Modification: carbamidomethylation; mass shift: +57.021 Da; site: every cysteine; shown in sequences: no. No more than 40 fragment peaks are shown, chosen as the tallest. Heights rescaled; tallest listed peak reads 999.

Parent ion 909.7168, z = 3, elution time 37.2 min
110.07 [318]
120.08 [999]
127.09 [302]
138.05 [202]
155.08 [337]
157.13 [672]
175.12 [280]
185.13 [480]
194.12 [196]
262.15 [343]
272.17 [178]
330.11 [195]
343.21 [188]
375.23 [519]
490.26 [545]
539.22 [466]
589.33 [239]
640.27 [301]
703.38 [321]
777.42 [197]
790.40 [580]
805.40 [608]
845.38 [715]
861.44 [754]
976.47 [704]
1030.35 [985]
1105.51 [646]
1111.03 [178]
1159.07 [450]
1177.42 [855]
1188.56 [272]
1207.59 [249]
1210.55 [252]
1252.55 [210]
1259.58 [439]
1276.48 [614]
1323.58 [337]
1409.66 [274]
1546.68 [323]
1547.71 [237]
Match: HDGSAATCDDFVQAM(ox)EDASNVDLSR - 0.99
Modifications: oxidation on M15
Molecular formula: C108H167N33O46S2
Calculated monoisotopic mass: 2726.1184 Da
Error: +3.7 ppm
Share of listed intensity explained: 62%
Cleavages seen: 17 of 24
Neutral mass: 2726.129 Da
Residues whose order the peaks leave open: H1-A6, C8-D10
Assigned peaks: F immonium = 120.08 | b10 = 1030.35 | b11 = 1177.42 | y8 = 861.44 | y9 = 976.47 | y10 = 1105.51 | b12 = 1276.48 | y7 = 790.40 | y4 = 490.26 | y3 = 375.23 | b6 = 539.22 | y12-CH4SO = 1259.58 | y2 = 262.15 | y12 = 1323.58 | y6 = 703.38 | H immonium = 110.07 | b7 = 640.27 | y1 = 175.12 | y5 = 589.33 | y11 = 1252.55

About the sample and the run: The digestion used trypsin. Instrument: Q Exactive; fragmentation: HCD.